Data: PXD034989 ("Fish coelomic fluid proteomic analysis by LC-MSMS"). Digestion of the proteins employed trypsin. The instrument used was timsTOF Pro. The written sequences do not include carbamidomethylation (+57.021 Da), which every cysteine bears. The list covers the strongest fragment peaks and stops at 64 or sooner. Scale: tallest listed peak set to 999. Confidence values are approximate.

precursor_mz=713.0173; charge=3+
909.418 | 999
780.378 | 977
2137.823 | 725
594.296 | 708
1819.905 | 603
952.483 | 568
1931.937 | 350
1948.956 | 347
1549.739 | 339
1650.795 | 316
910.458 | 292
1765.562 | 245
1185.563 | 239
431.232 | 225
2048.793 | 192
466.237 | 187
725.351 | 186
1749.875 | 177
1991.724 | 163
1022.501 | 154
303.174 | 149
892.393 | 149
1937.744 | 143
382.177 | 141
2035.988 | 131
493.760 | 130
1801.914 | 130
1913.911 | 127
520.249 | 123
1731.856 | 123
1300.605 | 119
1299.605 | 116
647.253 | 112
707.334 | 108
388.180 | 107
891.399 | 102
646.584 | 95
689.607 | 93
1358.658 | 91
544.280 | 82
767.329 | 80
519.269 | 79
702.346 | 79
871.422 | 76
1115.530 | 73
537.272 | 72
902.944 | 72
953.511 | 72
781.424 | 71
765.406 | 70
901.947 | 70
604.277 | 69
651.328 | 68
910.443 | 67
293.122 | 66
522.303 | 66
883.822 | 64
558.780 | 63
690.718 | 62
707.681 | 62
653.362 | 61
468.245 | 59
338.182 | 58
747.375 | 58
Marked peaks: 303.174 is y2, 431.232 is y3, 594.296 is y4, 780.378 is y5, 909.418 is y6, 1022.501 is y7, 1185.563 is y8, 1299.605 is y9, 1549.739 is y11, 1650.795 is y12, 1749.875 is y13, 1948.956 is y15, 2035.988 is y16, 388.180 is b4, 725.351 is b7, 952.483 is b9, 382.177 is y5-NH3++, 891.399 is y6-H2O, 892.393 is y6-NH3, 1731.856 is y13-H2O, 901.947 is y14-H2O++, 1931.937 is y15-NH3, 707.334 is precursor-NH3+++, 338.182 is int(VTH), 466.237 is int(THIN), 1300.605 is y9 isotope
Putative peptide: TSQAVTHINYLEWYQQR [0.99]
Modifications: none
Calculated monoisotopic mass: 2136.0389 Da
Mass error: -4.1 ppm
Bond coverage: 14 of 16
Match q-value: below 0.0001
Order not fixed by the main ion series: Q3-A4, Q16-R17